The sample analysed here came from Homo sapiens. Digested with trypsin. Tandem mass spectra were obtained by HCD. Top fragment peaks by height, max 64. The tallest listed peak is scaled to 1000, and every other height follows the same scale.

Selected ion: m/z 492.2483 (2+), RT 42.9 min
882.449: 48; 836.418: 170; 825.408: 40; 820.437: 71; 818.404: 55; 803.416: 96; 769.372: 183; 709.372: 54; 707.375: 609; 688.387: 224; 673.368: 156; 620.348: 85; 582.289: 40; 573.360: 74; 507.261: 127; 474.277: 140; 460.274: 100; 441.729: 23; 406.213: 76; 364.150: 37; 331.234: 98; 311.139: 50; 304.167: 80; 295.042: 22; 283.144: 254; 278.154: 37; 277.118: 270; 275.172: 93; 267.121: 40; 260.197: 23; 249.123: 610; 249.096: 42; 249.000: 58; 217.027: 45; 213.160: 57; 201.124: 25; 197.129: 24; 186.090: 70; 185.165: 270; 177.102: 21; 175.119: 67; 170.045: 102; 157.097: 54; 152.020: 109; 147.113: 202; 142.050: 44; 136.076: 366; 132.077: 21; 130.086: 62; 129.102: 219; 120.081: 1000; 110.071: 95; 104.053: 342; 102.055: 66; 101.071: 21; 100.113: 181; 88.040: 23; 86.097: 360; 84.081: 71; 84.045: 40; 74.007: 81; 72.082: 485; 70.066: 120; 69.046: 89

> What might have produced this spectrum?
FESLTMGAK
Estimated probability: 0.99
Next best: none

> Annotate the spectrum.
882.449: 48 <n/a>; 836.418: 170 <y(8)>; 825.408: 40 <n/a>; 820.437: 71 <n/a>; 818.404: 55 <y(8)-H2O>; 803.416: 96 <n/a>; 769.372: 183 <n/a>; 709.372: 54 <n/a>; 707.375: 609 <y(7)>; 688.387: 224 <n/a>; 673.368: 156 <n/a>; 620.348: 85 <y(6)>; 582.289: 40 <n/a>; 573.360: 74 <n/a>; 507.261: 127 <y(5)>; 474.277: 140 <n/a>; 460.274: 100 <n/a>; 441.729: 23 <n/a>; 406.213: 76 <y(4)>; 364.150: 37 <b(3)>; 331.234: 98 <n/a>; 311.139: 50 <n/a>; 304.167: 80 <n/a>; 295.042: 22 <n/a>; 283.144: 254 <n/a>; 278.154: 37 <n/a>; 277.118: 270 <b(2)>; 275.172: 93 <y(3)>; 267.121: 40 <n/a>; 260.197: 23 <n/a>; 249.123: 610 <a(2)>; 249.096: 42 <n/a>; 249.000: 58 <n/a>; 217.027: 45 <n/a>; 213.160: 57 <n/a>; 201.124: 25 <y(2)-NH3>; 197.129: 24 <n/a>; 186.090: 70 <n/a>; 185.165: 270 <n/a>; 177.102: 21 <n/a>; 175.119: 67 <n/a>; 170.045: 102 <n/a>; 157.097: 54 <n/a>; 152.020: 109 <n/a>; 147.113: 202 <y(1)>; 142.050: 44 <n/a>; 136.076: 366 <n/a>; 132.077: 21 <n/a>; 130.086: 62 <y(1)-NH3>; 129.102: 219 <y(1)-H2O>; 120.081: 1000 <Imm-F>; 110.071: 95 <n/a>; 104.053: 342 <Imm-M>; 102.055: 66 <Imm-E>; 101.071: 21 <n/a>; 100.113: 181 <n/a>; 88.040: 23 <n/a>; 86.097: 360 <Imm-L/I>; 84.081: 71 <Imm-K-NH3>; 84.045: 40 <Imm-E-H2O>; 74.007: 81 <n/a>; 72.082: 485 <n/a>; 70.066: 120 <n/a>; 69.046: 89 <n/a>

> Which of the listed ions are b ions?
b2 and b3.

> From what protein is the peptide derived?
Zinc finger CCHC domain-containing protein 14 (ZCCHC14, Q8WYQ9), residues 336 to 344.